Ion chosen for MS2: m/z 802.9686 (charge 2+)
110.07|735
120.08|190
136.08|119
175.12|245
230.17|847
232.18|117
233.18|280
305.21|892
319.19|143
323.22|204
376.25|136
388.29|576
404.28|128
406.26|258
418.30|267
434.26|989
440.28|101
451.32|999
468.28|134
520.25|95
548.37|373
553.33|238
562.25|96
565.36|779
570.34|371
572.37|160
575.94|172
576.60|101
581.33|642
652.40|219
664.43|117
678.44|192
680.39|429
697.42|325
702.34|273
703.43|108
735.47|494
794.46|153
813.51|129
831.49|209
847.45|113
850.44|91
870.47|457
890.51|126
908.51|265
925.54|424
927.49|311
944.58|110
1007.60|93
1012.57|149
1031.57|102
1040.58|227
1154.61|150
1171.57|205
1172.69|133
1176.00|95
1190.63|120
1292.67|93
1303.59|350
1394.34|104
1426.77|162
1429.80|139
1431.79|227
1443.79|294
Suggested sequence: [TMTpro]-EFVW[Trp->Kynurenin]GLNK[TMTpro] (highly likely, 90%)
Elemental formula: C63[13C]14H119N13[15N]4O19
Precursor error: +0.5 ppm
Bond coverage: 7 of 7
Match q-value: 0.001
Neutral mass: 1603.923 Da
Order not shown by the fragments: none
Fragment annotation:
110.07|735 [n/a]
120.08|190 [immonium F]
136.08|119 [n/a]
175.12|245 [n/a]
230.17|847 [n/a]
232.18|117 [n/a]
233.18|280 [n/a]
305.21|892 [cleaved tag]
319.19|143 [n/a]
323.22|204 [n/a]
376.25|136 [n/a]
388.29|576 [n/a]
404.28|128 [n/a]
406.26|258 [a_1]
418.30|267 [n/a]
434.26|989 [b_1]
440.28|101 [n/a]
451.32|999 [y_1]
468.28|134 [n/a]
520.25|95 [n/a]
548.37|373 [n/a]
553.33|238 [a_2]
562.25|96 [n/a]
565.36|779 [y_2]
570.34|371 [n/a]
572.37|160 [n/a]
575.94|172 [n/a]
576.60|101 [n/a]
581.33|642 [b_2]
652.40|219 [a_3]
664.43|117 [n/a]
678.44|192 [y_3]
680.39|429 [b_3]
697.42|325 [n/a]
702.34|273 [n/a]
703.43|108 [n/a]
735.47|494 [y_4]
794.46|153 [n/a]
813.51|129 [n/a]
831.49|209 [n/a]
847.45|113 [n/a]
850.44|91 [n/a]
870.47|457 [b_4]
890.51|126 [n/a]
908.51|265 [y_5-NH3]
925.54|424 [y_5]
927.49|311 [b_5]
944.58|110 [n/a]
1007.60|93 [n/a]
1012.57|149 [n/a]
1031.57|102 [n/a]
1040.58|227 [b_6]
1154.61|150 [b_7]
1171.57|205 [n/a]
1172.69|133 [n/a]
1176.00|95 [n/a]
1190.63|120 [n/a]
1292.67|93 [n/a]
1303.59|350 [n/a]
1394.34|104 [n/a]
1426.77|162 [n/a]
1429.80|139 [n/a]
1431.79|227 [n/a]
1443.79|294 [n/a]

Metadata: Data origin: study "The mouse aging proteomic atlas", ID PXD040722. Organism: Mus musculus. Sample details: strain: C57BL/6J; genotype: wild type; mixed in run: ages 6, 15, 24 and 30 months. For digestion, trypsin was used. Mass spectrometer: Orbitrap Fusion Lumos.